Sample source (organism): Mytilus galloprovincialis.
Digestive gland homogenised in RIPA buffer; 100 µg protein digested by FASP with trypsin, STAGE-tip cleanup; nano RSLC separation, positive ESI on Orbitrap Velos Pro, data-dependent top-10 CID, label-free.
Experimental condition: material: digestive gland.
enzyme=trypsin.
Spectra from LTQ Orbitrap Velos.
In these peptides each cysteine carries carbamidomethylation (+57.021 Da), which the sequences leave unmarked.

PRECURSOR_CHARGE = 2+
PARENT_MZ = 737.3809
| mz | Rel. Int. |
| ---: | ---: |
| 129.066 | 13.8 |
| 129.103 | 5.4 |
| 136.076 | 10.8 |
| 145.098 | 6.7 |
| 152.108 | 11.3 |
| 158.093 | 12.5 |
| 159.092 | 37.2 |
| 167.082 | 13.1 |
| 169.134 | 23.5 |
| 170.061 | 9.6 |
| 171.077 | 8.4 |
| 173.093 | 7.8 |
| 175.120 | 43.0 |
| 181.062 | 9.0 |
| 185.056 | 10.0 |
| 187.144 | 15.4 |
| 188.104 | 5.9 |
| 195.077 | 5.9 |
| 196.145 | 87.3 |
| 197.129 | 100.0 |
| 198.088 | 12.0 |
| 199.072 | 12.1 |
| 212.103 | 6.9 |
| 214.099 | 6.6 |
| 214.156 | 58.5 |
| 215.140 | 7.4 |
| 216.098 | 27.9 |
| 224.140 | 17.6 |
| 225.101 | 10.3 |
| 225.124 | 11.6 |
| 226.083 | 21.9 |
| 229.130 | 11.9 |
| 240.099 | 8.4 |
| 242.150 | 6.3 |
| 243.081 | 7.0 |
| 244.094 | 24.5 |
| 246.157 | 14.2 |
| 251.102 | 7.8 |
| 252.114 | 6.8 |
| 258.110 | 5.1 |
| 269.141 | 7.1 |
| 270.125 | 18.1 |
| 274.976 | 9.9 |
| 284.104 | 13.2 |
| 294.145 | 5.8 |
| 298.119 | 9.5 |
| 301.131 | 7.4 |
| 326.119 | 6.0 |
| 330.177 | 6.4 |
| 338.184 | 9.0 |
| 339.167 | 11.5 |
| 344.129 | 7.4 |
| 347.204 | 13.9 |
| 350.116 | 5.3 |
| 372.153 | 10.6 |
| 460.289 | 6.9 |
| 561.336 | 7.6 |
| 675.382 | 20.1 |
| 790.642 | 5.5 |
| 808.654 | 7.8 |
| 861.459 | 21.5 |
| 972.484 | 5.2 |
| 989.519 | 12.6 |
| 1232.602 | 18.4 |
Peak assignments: 158.093 is y1-NH3; 159.092 is W immonium; 175.120 is y1; 214.156 is a2; 224.140 is b2-H2O; 225.124 is b2-NH3; 229.130 is y2-NH3; 242.150 is b2; 246.157 is y2; 330.177 is y3-NH3; 338.184 is b3-H2O; 339.167 is b3-NH3; 347.204 is y3; 372.153 is int NEQ; 460.289 is y4; 561.336 is y5; 675.382 is y6; 861.459 is y7; 972.484 is y8-NH3; 989.519 is y8; 1232.602 is y10
Peptide call: QINEQWNTLTAR
Reliability: very strong
Mods: none; Calculated monoisotopic mass: 1472.7372 Da; Share of listed intensity explained: 37%; Bonds covered: 9 of 11; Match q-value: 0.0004; From protein: Spectrin alpha (MGAL_10B045158, A0A8B6D810); Residues: 1275-1286; Precursor neutral mass: 1472.747 Da